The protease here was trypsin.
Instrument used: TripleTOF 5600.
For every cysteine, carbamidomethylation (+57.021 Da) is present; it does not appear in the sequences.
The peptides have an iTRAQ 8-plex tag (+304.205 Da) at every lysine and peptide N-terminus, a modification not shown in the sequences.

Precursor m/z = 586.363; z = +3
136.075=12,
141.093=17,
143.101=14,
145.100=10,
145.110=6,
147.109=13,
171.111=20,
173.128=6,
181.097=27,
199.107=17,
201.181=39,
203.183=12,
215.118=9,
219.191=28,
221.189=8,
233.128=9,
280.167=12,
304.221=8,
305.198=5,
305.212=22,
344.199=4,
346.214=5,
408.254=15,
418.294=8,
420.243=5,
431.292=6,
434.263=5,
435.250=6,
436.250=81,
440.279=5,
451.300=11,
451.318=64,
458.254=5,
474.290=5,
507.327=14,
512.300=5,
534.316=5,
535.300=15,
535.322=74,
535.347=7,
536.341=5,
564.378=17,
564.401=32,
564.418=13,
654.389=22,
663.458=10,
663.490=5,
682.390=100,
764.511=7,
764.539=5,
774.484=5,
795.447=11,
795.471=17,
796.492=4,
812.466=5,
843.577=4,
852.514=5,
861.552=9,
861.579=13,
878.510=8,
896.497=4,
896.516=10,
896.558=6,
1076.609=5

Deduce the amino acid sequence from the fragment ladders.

For precursor m/z 586.363 and charge 3+: neutral mass 1756.067 Da.

y-ion ladder, read starting at the C-terminus, from H2O plus a proton (19.018):
y1 451.318: +432.300 = K(+304.21)
y2 564.401: +113.083 = L/I
y3 663.458: +99.057 = V
y4 764.511: +101.053 = T
y5 861.579: +97.068 = P
MH+ minus the last y ion: 895.50 = a gap, left open

b ladder, starting at 1.007 for a proton, read from the N-terminus:
b1 436.250: +435.243 = M with the terminal +304.21
b2 535.322: +99.072 = V
b3 682.390: +147.068 = F
b4 795.471: +113.081 = L/I
b5 896.516: +101.045 = T

The sequence assigned to this spectrum is MVFLTPTVIK, and its computed mass is 1756.078 Da. The mass differences alone cannot distinguish L from I.

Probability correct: 99%
Annotation: 171.111: int. TP-CO, 181.097: int. TP-H2O, 199.107: int. TP, 305.212: tag ion, 408.254: a1, 431.292: y5 2+, 436.250: b1, 451.318: y1, 507.327: a2, 535.322: b2, 564.401: y2, 654.389: a3, 663.458: y3, 682.390: b3, 764.511: y4, 795.471: b4, 843.577: y5-H2O, 861.579: y5, 878.510: b5-H2O, 896.516: b5, 1076.609: b7-H2O